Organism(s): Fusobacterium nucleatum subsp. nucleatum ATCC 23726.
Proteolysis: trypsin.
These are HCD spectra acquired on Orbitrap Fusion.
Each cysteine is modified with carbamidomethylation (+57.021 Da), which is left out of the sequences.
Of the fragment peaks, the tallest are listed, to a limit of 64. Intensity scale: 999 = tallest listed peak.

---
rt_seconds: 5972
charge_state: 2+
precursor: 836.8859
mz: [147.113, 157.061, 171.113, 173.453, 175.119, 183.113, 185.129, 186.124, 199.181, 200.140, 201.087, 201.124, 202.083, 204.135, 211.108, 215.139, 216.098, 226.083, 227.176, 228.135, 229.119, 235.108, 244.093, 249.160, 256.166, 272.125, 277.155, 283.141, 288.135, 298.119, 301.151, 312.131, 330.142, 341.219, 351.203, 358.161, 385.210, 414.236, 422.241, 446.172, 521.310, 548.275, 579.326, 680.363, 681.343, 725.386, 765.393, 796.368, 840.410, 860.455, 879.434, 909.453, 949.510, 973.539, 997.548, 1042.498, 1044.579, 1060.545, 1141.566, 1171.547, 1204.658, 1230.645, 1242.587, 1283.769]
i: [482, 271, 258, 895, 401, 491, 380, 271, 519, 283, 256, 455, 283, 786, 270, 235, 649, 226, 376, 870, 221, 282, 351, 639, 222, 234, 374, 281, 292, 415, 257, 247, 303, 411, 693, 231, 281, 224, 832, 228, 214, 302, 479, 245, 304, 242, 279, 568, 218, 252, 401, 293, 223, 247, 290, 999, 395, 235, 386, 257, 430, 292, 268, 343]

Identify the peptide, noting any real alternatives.
NSQTADFIN(+0.98)CVAFGK
Probability: 99%

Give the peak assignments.
147.113 y1
204.135 y2
351.203 y3
422.241 y4
521.310 y5
681.343 y6
796.368 y7
909.453 y8
1171.547 y10
1242.587 y11
202.083 b2
330.142 b3
186.124 y2-H2O
312.131 b3-H2O
283.141 int QTA-H2O
301.151 int QTA
446.172 int N(+0.98)CVA

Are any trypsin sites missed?
None were missed.

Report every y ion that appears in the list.
y1, y2, y3, y4, y5, y6, y7, y8, y10 and y11.

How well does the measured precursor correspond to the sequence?
The m/z calculates to 836.8854, so the error is +0.6 ppm.

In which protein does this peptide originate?
Single-stranded DNA-binding protein (ssb, Q8RE26), residues 43 to 57.